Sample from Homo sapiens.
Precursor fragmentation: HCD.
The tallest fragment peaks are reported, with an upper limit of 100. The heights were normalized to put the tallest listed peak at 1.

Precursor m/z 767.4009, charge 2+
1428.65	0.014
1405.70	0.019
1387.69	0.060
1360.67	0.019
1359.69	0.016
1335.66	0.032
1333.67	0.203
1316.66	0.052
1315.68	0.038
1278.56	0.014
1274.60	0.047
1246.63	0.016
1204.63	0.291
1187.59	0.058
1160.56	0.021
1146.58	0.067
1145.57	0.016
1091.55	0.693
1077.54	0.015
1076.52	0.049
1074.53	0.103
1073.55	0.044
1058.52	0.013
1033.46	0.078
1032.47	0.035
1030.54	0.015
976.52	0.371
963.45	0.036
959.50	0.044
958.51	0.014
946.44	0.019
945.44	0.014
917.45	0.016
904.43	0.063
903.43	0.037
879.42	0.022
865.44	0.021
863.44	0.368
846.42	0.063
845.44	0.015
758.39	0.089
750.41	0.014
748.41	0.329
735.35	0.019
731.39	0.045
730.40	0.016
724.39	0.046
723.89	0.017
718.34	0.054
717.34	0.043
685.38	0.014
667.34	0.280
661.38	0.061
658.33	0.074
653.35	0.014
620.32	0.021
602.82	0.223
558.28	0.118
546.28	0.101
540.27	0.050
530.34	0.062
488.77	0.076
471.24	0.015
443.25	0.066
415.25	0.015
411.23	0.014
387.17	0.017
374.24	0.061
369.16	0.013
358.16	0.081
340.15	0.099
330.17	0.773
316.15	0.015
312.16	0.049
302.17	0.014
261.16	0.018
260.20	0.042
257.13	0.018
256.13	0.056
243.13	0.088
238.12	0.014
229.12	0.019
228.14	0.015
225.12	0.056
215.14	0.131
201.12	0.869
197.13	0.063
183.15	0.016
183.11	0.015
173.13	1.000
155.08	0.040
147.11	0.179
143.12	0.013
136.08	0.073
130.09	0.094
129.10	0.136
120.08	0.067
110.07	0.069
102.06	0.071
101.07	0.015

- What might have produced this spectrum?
  SLEIDLDSMRNLK [99%]

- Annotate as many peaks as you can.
  E immonium 102.06; y(1)-H2O 129.10; y(1)-NH3 130.09; y(1) 147.11; a(2) 173.13; b(2)-H2O 183.11; b(2) 201.12; int LE-CO 215.14; int LE-H2O 225.12; int NL 228.14; int ID 229.12; int LE 243.13; y(2) 260.20; a(3) 302.17; b(3)-H2O 312.16; int LDS 316.15; b(3) 330.17; int EID-H2O 340.15; int EID 358.16; y(3) 374.24; a(4) 415.25; b(4) 443.25; int LEID 471.24; y(8)++ 488.77; y(4) 530.34; b(5)-H2O 540.27; y(9)++ 546.28; b(5) 558.28; y(10)++ 602.82; b(6)-H2O 653.35; y(11)-H2O++ 658.33; y(5) 661.38; y(11)++ 667.34; y(12)++ 723.89; y(6)-H2O 730.40; y(6)-NH3 731.39; y(6) 748.41; prec-H2O++ 758.39; y(7)-NH3 846.42; y(7) 863.44; y(8)-H2O 958.51; y(8)-NH3 959.50; y(8) 976.52; y(9)-H2O 1073.55; y(9)-NH3 1074.53; y(9) 1091.55; b(10) 1160.56; y(10) 1204.63; b(11) 1274.60; y(11)-H2O 1315.68; y(11)-NH3 1316.66; y(11) 1333.67; a(12) 1359.69; b(12) 1387.69